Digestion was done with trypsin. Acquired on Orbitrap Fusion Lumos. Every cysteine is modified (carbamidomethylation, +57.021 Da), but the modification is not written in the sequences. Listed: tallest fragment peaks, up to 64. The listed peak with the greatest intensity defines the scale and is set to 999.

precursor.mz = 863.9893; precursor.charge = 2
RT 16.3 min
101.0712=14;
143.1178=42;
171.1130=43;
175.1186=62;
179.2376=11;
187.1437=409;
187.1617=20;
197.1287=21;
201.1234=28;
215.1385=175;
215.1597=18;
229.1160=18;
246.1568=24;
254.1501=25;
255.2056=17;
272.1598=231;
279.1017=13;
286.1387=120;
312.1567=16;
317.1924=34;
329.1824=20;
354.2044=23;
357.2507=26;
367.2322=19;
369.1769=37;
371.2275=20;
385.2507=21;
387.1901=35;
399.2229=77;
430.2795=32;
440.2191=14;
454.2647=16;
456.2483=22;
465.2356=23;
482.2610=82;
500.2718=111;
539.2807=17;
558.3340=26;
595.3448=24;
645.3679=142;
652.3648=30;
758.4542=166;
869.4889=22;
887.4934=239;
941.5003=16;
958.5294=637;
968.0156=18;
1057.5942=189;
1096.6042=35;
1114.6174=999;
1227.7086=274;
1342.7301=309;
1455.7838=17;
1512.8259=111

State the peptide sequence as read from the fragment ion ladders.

The precursor sits at m/z 863.9893 with charge 2+, so the neutral mass is 1725.964 Da.

y series, C-terminal end first, starting from the mass of water plus a proton (19.018):
y1 175.1186: +156.1008 = R
y2 246.1568: +71.0382 = A
y3 317.1924: +71.0356 = A
y4 430.2795: +113.0871 = L/I
y5 558.3340: +128.0545 = Q
y6 645.3679: +87.0339 = S
y7 758.4542: +113.0863 = L/I
y8 887.4934: +129.0392 = E
y9 958.5294: +71.0360 = A
y10 1057.5942: +99.0648 = V
y11 1114.6174: +57.0232 = G
y12 1227.7086: +113.0912 = L/I
y13 1342.7301: +115.0215 = D
y15 1512.8259: +170.0958 = a gap that may be A + V, or G + L/I (this step gives no order)
From the last y ion to the intact peptide (MH+): 214.15 = a gap that may be L/I + T (this step gives no order)

b ladder, starting at 1.007 for a proton, read from the N-terminus:
b2 215.1385: +214.1312 = a gap that may be L/I + T (this step gives no order)
b3 272.1598: +57.0213 = G
b5 500.2718: +228.1120 = a gap that may be D + L/I, or E + V, or M + P (this step gives no order)

Between the cleavages of b 272.1598 and y 1342.7301, by the precursor mass: 113.09 = L/I

So far the sequence reads [gap 214.1312]GLDLGVAELSQLAAR, with masses in place of the unread parts. L = Leu or Ile.

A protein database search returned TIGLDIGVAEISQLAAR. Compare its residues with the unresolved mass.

Gap 214.1312 -> TI (214.132)
The whole peptide comes to 1725.962 Da, against 1725.964 measured.

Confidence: almost certain, 99%
Matched peaks:
y1: 175.1186
y2: 246.1568
y3: 317.1924
y4: 430.2795
y5: 558.3340
y6: 645.3679
y7: 758.4542
y8: 887.4934
y9: 958.5294
y10: 1057.5942
y11: 1114.6174
y12: 1227.7086
y13: 1342.7301
y15: 1512.8259
b2: 215.1385
b3: 272.1598
b5: 500.2718
y8-H2O: 869.4889
y9-NH3: 941.5003
y11-H2O: 1096.6042
b2-H2O: 197.1287
b3-H2O: 254.1501
b4-H2O: 367.2322
b5-H2O: 482.2610
b6-H2O: 595.3448
b7-H2O: 652.3648
a2: 187.1437
int. IG-CO: 143.1178
int. IG: 171.1130
int. IS: 201.1234
int. LD: 229.1160
int. GLD: 286.1387
int. ISQ: 329.1824
int. IGLD: 399.2229
immonium Q: 101.0712